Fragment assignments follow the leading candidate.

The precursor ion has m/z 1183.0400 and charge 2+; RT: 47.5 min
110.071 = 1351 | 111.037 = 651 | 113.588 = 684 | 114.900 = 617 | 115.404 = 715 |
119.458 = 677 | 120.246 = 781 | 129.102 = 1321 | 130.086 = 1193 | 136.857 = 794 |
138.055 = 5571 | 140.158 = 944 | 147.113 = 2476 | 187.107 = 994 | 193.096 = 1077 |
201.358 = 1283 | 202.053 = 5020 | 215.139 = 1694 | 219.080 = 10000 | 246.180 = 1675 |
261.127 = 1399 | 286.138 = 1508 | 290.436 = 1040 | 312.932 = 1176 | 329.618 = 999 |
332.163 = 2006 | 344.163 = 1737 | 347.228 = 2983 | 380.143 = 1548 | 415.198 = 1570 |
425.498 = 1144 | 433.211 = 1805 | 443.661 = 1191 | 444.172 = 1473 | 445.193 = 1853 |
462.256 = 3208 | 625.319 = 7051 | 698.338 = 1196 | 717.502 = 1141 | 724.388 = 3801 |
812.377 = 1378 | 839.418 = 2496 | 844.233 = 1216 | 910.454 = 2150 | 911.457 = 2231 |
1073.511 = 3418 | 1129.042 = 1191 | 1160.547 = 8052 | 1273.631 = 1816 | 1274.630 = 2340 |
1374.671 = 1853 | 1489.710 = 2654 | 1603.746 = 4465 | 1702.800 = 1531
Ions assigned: y1-H2O 129.102, y1-NH3 130.086, y1 147.113, internal LT 215.139, b2 219.080, y2 246.180, internal M[+15.9949]L 261.127, internal ADV 286.138, b3 332.163, y3 347.228, internal YDT 380.143, b4-H2O 415.198, b4 433.211, internal DDVN 444.172, internal LTDD 445.193, y4 462.256, y5 625.319, b7-CH4SO 698.338, y6 724.388, b8-CH4SO 812.377, y7 839.418, y8 910.454, y8 iso1 911.457, y9 1073.511, y10 1160.547, y11 1273.631, y11 iso1 1274.630, y12 1374.671, y13 1489.710, y14 1603.746, y15 1702.800
Call: AM[+15.9949]LTDDVNDTISYADVYDTVK - 99%
Modifications: oxidation on M2
Chemical formula: C101H157N23O40S
Calculated mass: 2364.0679 Da
Error: -1.0 ppm
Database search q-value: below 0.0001
Order not fixed by the main ion series: A1-M2

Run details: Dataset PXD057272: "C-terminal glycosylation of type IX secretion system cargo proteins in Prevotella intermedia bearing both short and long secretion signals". Sample: Prevotella intermedia ATCC 25611 = DSM 20706. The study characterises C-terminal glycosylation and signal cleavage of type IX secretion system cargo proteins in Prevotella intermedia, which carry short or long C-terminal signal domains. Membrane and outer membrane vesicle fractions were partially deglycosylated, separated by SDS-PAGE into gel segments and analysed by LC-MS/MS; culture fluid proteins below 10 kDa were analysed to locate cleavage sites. The sample: strain: ATCC 25611; medium: brain-heart infusion and tryptic soy broth with hemin, vitamin K and cysteine; time: 24 h growth. The digestion used trypsin. Acquisition instrument: Orbitrap Fusion Lumos.